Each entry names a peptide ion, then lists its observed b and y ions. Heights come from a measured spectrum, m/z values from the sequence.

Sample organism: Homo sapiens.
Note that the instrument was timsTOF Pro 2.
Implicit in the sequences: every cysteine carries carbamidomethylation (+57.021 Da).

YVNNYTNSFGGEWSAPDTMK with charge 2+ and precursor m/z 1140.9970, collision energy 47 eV
491.225, 60 <b4>
591.281, 100 <y5>
654.288, 41 <b5>
662.318, 57 <y6>
749.350, 62 <y7>
755.336, 46 <b6>
869.379, 51 <b7>
956.411, 54 <b8>
1103.479, 24 <b9>
1121.493, 51 <y10>
1178.515, 34 <y11>
1412.615, 22 <y13>

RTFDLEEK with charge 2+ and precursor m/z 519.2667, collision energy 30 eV
258.156, 98 <b2>
276.155, 69 <y2>
518.282, 40 <y4>
520.251, 48 <b4>
633.336, 100 <b5>
762.378, 45 <b6>
881.425, 56 <y7>
891.421, 44 <b7>

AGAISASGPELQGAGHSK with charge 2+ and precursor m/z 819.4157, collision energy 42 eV
471.256, 46 <b6>
558.288, 15 <b7>
1080.543, 43 <y11>
1082.548, 32 <b12>
1167.575, 45 <y12>
1238.612, 100 <y13>
1325.644, 58 <y14>

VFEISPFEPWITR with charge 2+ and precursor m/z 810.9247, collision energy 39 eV
247.144, 46 <b2>
276.167, 16 <y2>
376.187, 100 <b3>
489.271, 36 <b4>
575.330, 24 <y4>
576.303, 42 <b5>
672.383, 49 <y5>
801.425, 37 <y6>
820.424, 22 <b7>
948.494, 20 <y7>
949.467, 18 <b8>
1045.547, 92 <y8>
1046.519, 35 <b9>
1132.579, 69 <y9>
1245.663, 15 <y10>
1345.683, 13 <b11>
1374.705, 28 <y11>

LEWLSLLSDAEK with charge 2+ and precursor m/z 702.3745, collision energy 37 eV
243.134, 15 <b2>
276.155, 26 <y2>
429.213, 30 <b3>
462.219, 27 <y4>
542.297, 16 <b4>
549.251, 19 <y5>
629.329, 12 <b5>
662.336, 58 <y6>
742.413, 12 <b6>
775.420, 17 <y7>
855.497, 16 <b7>
862.452, 100 <y8>
975.536, 18 <y9>
1161.615, 21 <y10>
1290.658, 10 <y11>

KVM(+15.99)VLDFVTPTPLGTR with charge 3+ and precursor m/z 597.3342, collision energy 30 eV
525.289, 36 <b9²⁺>
543.325, 36 <y5>
702.385, 56 <b6>
741.425, 100 <y7>
842.473, 50 <y8>
849.454, 56 <b7>
941.541, 41 <y9>
948.522, 72 <b8>
1049.570, 43 <b9>

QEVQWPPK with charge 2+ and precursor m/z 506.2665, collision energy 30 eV
341.218, 100 <y3>
527.298, 97 <y4>
655.356, 85 <y5>
671.315, 50 <b5>
754.425, 31 <y6>
865.420, 47 <b7>
883.467, 74 <y7>

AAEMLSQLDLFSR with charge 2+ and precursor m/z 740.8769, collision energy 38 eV
262.151, 89 <y2>
272.124, 48 <b3>
403.165, 69 <b4>
516.249, 99 <b5>
522.303, 80 <y4>
637.330, 85 <y5>
731.339, 50 <b7>
750.414, 17 <y6>
844.423, 55 <b8>
878.473, 63 <y7>
965.505, 100 <y8>
1078.589, 81 <y9>
1209.630, 22 <y10>
1338.672, 43 <y11>

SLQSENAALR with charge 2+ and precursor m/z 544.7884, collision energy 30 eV
359.240, 32 <y3>
416.214, 67 <b4>
430.277, 84 <y4>
544.320, 56 <y5>
659.299, 57 <b6>
673.363, 58 <y6>
730.337, 35 <b7>
760.395, 70 <y7>
888.453, 100 <y8>